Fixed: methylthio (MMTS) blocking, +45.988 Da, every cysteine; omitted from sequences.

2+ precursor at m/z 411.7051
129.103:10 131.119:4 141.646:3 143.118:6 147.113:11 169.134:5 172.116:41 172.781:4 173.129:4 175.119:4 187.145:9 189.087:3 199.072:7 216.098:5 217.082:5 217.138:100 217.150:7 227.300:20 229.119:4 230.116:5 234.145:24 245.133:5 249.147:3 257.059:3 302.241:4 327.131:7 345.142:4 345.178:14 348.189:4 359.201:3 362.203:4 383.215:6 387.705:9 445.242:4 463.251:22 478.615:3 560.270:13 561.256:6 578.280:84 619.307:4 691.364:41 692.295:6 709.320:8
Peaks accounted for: 147.113: y1 | 234.145: y2 | 362.203: y3 | 463.251: y4 | 578.280: y5 | 691.364: y6 | 245.133: b2 | 129.103: y1-H2O | 345.178: y3-NH3 | 445.242: y4-H2O | 560.270: y5-H2O | 561.256: y5-NH3 | 217.138: a2 | 189.087: int. DT-CO | 199.072: int. DT-H2O | 216.098: int. QS | 217.082: int. DT | 229.119: int. ID | 230.116: int. TQ | 327.131: int. DTQ-H2O | 345.142: int. DTQ
Match: MIDTQSK
Confidence: very strong, 99%
Calculated mass: 821.3953 Da
Mass error: +0.4 ppm
Explained intensity: 70%
Backbone bonds with an ion: 6 of 6
Observed mass: 821.396 Da

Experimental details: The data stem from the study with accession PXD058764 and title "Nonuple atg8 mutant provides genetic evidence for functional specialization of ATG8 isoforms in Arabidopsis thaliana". Species of origin: Arabidopsis thaliana. Recorded for this sample: strain: Col-0; material: seedlings, 7-day-old; extract: streptavidin pull-down of biotinylated proteins, on-bead trypsin digest. Peptides were produced with trypsin as the protease. Recorded with HCD fragmentation (instrument: Orbitrap Exploris 480).